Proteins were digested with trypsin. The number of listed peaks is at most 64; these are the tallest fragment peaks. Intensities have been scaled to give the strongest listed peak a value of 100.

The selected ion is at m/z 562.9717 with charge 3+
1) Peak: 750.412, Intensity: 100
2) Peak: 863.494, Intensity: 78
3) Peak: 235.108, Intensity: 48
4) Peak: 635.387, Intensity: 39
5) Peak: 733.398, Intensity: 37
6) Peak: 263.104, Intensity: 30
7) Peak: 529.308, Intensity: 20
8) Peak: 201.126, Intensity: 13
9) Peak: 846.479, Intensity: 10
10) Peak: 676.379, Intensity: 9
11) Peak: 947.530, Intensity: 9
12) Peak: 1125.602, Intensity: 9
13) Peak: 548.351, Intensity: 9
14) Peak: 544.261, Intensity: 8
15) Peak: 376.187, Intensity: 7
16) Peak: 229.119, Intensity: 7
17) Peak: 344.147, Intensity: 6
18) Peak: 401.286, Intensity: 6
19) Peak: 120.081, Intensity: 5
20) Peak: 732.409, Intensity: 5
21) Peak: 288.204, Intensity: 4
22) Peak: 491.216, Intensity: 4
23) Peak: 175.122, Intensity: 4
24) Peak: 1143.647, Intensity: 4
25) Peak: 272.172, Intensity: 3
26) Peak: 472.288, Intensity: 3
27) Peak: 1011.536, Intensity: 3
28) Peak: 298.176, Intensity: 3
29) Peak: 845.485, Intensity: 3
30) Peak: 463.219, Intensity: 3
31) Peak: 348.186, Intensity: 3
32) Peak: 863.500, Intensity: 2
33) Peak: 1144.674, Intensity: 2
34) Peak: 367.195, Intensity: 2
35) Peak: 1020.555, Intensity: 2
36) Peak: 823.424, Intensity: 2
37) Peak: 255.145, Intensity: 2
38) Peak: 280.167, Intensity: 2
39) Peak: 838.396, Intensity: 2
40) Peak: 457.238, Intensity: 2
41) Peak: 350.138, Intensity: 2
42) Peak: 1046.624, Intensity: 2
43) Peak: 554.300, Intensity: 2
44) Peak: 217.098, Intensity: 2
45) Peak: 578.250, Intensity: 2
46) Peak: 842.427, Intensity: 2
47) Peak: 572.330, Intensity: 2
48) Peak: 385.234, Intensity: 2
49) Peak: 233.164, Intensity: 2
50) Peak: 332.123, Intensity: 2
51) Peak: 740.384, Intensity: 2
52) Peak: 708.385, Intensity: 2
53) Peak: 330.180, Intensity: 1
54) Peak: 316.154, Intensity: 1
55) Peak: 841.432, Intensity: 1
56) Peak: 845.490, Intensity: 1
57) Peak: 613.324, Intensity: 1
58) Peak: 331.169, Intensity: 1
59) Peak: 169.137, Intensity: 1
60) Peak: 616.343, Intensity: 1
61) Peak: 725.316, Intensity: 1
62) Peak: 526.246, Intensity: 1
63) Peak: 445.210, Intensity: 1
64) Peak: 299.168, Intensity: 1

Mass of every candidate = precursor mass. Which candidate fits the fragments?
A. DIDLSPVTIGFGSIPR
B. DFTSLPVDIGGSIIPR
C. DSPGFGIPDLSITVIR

Option A: DIDLSPVTIGFGSIPR.

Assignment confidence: 99%
Fragment matches: 733.398 [y7], 529.308 [y5], 201.126 [a2], 846.479 [y8], 676.379 [y6], 947.530 [y9], 544.261 [b5], 229.119 [b2], 344.147 [b3], 120.081 [imm(F)], 175.122 [y1], 1143.647 [y11], 272.172 [y2], 472.288 [y4], 1011.536 [b10], 298.176 [LSP internal], 823.424 [b8-18], 255.145 [y2-17], 280.167 [LSP-18 internal], 572.330 [y11^2], 740.384 [b7], 330.180 [y6-17^2], 316.154 [a3], 841.432 [b8], 526.246 [b5-18]
Further peaks fit a co-eluting peptide: DFIDSFLIR (2+), giving 263.104 [b2], 288.204 [y2], 376.187 [b3], 401.286 [y3], 491.216 [b4], 635.387 [y5], 725.316 [b6], 750.412 [y6], 838.396 [b7], 863.500 [y7]